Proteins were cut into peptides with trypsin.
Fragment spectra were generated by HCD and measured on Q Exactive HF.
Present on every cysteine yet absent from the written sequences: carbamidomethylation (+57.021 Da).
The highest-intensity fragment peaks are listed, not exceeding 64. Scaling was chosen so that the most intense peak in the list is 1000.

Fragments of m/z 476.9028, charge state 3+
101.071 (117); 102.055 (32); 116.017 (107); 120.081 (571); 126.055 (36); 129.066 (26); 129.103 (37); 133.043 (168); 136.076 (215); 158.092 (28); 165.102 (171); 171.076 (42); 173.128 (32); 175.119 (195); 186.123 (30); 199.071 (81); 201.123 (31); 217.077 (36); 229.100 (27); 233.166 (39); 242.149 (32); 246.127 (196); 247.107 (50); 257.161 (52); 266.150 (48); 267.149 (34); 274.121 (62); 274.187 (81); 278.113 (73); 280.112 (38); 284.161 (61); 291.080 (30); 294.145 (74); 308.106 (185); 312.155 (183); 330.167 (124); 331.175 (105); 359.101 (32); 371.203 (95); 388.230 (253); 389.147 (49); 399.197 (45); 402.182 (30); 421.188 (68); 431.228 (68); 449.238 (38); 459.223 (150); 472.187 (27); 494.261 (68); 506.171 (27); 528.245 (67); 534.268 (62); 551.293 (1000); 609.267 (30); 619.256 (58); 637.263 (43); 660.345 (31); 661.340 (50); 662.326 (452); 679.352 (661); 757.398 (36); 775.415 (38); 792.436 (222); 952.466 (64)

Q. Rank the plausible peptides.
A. ESIFCIQYNVR
Confidence: near certain, 99%

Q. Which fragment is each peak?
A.
ion	m/z
imm(Q)	101.071
a1	102.055
imm(F)	120.081
imm(C(cam))	133.043
imm(Y)	136.076
y1-NH3	158.092
int(SI-CO)	173.128
y1	175.119
b2-H2O	199.071
int(SI)	201.123
int(IQ)	242.149
int(CI-CO)	246.127
y2-NH3	257.161
int(CI)	274.121
y2	274.187
int(YN)	278.113
int(FC-CO)	280.112
int(FC)	308.106
b3-H2O	312.155
b3	330.167
y3-NH3	371.203
y3	388.230
int(CIQ)	402.182
int(IFC)	421.188
b4-H2O	459.223
y4-NH3	534.268
y4	551.293
a5	609.267
b5-H2O	619.256
b5	637.263
y5-NH3	662.326
y5	679.352
y6-NH3	775.415
y6	792.436
y7	952.466

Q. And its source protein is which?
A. Myosin-4 (Myh4, Q5SX39), residues 813 to 823 (not unique: other genes encoding it, 3).